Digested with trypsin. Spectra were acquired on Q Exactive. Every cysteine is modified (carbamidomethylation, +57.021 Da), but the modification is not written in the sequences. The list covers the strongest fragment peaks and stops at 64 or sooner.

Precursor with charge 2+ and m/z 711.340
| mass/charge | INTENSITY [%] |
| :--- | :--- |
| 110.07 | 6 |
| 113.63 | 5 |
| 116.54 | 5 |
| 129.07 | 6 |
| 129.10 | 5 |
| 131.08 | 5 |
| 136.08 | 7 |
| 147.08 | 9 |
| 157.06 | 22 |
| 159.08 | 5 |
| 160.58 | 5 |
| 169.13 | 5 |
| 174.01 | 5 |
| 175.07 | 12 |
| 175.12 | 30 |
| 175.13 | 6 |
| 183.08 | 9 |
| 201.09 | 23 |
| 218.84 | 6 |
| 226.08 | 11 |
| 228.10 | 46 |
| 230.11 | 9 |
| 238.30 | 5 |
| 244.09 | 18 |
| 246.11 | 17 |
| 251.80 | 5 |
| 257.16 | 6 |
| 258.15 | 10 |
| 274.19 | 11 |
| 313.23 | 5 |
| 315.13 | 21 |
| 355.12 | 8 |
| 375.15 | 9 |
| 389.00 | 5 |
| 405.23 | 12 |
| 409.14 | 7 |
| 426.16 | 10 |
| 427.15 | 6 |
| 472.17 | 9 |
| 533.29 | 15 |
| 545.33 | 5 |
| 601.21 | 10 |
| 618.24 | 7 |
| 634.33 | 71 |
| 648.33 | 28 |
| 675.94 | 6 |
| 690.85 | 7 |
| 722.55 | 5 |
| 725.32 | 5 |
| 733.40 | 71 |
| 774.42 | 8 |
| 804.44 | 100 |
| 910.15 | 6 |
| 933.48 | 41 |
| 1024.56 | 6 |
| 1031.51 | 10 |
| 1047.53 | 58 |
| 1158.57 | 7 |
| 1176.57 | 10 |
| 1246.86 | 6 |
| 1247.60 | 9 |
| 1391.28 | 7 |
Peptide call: SSAENEAVTQMVR
Est. probability: 0.99
Other contenders: none
Mods: none
Calculated mass: 1420.6616 Da
Matched intensity: 74%
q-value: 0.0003
Observed mass: 1420.665 Da
Residues the ladder does not order: none
Peak labels: 131.08 -> int(SA-CO), 147.08 -> a(2), 157.06 -> b(2)-H2O, 159.08 -> int(SA), 175.07 -> b(2), 175.12 -> y(1), 183.08 -> int(AE-H2O), 201.09 -> int(AE), 226.08 -> int(EN-H2O), 228.10 -> b(3)-H2O, 230.11 -> int(TQ), 244.09 -> int(EN), 246.11 -> b(3), 257.16 -> y(2)-NH3, 274.19 -> y(2), 315.13 -> int(AEN), 375.15 -> b(4), 405.23 -> y(3), 472.17 -> b(5)-NH3, 533.29 -> y(4), 601.21 -> b(6)-NH3, 618.24 -> b(6), 634.33 -> y(5), 733.40 -> y(6), 804.44 -> y(7), 933.48 -> y(8), 1047.53 -> y(9), 1176.57 -> y(10), 1247.60 -> y(11)